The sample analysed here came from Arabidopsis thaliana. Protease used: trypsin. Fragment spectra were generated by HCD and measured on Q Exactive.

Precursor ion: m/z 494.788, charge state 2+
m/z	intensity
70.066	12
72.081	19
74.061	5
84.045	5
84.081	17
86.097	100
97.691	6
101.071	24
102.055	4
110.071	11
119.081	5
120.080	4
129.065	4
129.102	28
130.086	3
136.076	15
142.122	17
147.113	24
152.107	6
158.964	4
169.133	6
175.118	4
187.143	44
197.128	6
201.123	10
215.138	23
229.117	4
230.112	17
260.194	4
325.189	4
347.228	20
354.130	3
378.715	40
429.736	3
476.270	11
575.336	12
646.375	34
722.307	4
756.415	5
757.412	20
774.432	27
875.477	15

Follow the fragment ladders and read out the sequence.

Converting the precursor at m/z 494.788 (2+) to neutral mass gives 987.561 Da.

The y ladder begins at 19.018 (water plus a proton) and is read from the C-terminus:
y1 147.113: +128.095 = K
y2 260.194: +113.081 = L/I
y3 347.228: +87.034 = S
y4 476.270: +129.042 = E
y5 575.336: +99.066 = V
y6 646.375: +71.039 = A
y7 774.432: +128.057 = Q
y8 875.477: +101.045 = T
Going from the last y ion to the whole peptide (MH+): 113.09 = L/I

Match = LTQAVESLK, mass (calc.) = 987.560 Da. The steps do not tell L from I, so the letters chosen there are not shown by the ladders.

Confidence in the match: 99%
Peak assignments: immonium L/I at 86.097, a2 at 187.143, y7-H2O++ at 378.715, y6 at 646.375, y1-H2O at 129.102, y7 at 774.432, y1 at 147.113, immonium Q at 101.071, b2 at 215.138, y3 at 347.228, y7-NH3 at 757.412, immonium V at 72.081, immonium K-NH3 at 84.081, internal TQ at 230.112, y8 at 875.477, y5 at 575.336, y4 at 476.270, internal SL at 201.123, b2-H2O at 197.128, immonium E-H2O at 84.045, y7-H2O at 756.415, immonium T at 74.061, internal VE at 229.117, immonium E at 102.055, y2 at 260.194, b3-H2O at 325.189, y8-NH3++ at 429.736, y1-NH3 at 130.086